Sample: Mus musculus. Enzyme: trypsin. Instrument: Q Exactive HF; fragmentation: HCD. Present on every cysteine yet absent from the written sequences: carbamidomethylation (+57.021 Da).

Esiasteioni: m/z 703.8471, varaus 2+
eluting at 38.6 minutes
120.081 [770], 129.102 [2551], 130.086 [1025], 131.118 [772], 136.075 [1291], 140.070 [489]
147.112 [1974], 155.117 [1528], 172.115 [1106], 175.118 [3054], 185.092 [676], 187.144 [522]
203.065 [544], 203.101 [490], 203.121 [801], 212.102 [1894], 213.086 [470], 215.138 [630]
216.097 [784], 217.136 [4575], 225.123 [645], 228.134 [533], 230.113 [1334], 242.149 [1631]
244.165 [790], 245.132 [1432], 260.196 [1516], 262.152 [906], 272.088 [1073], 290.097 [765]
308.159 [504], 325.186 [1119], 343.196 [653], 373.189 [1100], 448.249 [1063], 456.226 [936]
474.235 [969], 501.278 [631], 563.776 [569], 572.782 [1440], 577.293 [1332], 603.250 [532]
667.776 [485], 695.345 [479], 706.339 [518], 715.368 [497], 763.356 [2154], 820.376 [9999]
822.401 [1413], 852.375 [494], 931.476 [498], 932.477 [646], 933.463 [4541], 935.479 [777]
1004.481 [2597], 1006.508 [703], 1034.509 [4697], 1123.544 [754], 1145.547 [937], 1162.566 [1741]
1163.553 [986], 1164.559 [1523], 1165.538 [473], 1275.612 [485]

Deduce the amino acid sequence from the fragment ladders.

The precursor's neutral mass is 1405.680 Da, given m/z 703.8471 and charge 2+.

Series: y; read from: C-terminus; start: water plus a proton (19.018):
y1 175.118: +156.100 = R
y2 262.152: +87.034 = S
y 448.249: +186.097 = a gap (could be W, or S + V, in either order)
y 577.293: +129.044 = E
y 706.339: +129.046 = E
y 763.356: +57.017 = G
y 820.376: +57.020 = G
y 933.463: +113.087 = L/I
y 1034.509: +101.046 = T
y 1162.566: +128.057 = Q
Taking the last y ion from MH+ leaves 244.12 = a gap (could be F + P, or L/I + M, in either order)

Stepping through the b ions from the N-terminus, beginning from a proton (1.007):
b2 245.132: +244.125 = a gap (could be F + P, or L/I + M, in either order)
b3 373.189: +128.057 = Q
b4 474.235: +101.046 = T
b 1145.547: +671.312 = a gap that this step does not resolve
What remains between the final b ion and the whole peptide (MH+, less water)? 243.13 = a gap (could be D + K, or R + S, in either order)

Partial sequence: (244.125 Da)QTLGGEE(186.097 Da)SR. L = Leu or Ile.

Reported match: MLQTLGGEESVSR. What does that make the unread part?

244.125: ML, 244.125 by calculation
186.097: SV, 186.100 by calculation
The peptide's calculated mass is 1405.687 Da.

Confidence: 99%
Identified fragments: y8+ (820.376) | y10+ (1034.509) | a2+ (217.136) | y9+ (933.463) | y1+ (175.118) | y7+ (763.356) | int(QT-H2O) (212.102) | y11+ (1162.566) | int(LQ) (242.149) | y11-H2O++ (572.782) | b2+ (245.132) | int(QT) (230.113) | y5+ (577.293) | int(LQT-H2O) (325.186) | b3+ (373.189) | y4+ (448.249) | b4+ (474.235) | b11+ (1145.547) | b4-H2O+ (456.226) | y2+ (262.152) | int(LQT) (343.196) | int(TL) (215.138) | int(LGG) (228.134) | int(TL-CO) (187.144) | y6+ (706.339)